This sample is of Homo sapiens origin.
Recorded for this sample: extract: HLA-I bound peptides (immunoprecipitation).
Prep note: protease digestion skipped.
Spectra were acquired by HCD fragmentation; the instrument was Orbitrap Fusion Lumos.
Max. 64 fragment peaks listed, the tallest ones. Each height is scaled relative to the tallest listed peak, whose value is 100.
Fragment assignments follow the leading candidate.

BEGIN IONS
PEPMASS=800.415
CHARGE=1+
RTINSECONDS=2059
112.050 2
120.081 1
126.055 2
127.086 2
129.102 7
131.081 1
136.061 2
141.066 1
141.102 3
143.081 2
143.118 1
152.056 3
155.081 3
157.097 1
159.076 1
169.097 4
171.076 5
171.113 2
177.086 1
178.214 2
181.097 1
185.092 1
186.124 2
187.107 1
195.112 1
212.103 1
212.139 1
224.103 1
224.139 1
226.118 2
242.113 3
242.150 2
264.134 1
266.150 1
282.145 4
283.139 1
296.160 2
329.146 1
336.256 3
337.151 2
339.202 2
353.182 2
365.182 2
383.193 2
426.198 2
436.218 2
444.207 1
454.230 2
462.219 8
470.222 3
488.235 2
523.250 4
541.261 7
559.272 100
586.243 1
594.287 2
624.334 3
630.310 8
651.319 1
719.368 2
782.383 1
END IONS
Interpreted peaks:
ion	m/z
y6	559.27
y7	630.31
y5	462.22
y6-H2O	541.26
PPS internal	282.15
AP internal	169.10
b7	624.33
PPSTS internal	470.22
AP-CO internal	141.10
b2	171.11
PPST internal	383.19
APPS internal	353.18
b3	242.15
b4	339.20
y5-H2O	444.21
y2-H2O	159.08
PP internal	195.11
a2	143.12
y2	177.09
APP internal	266.15
PPS-H2O internal	264.13
PS internal	185.09
PS-CO internal	157.10
Matches:
1. AVAPPSTSA 0.99
Molecular formula: C34H57N9O13
Monoisotopic mass: 799.4076 Da
Matched intensity: 67%
Bonds covered: 4 of 8
Protein match: E3 ubiquitin-protein ligase synoviolin (SYVN1, Q86TM6)
Protein positions: 403-411
Species: Homo sapiens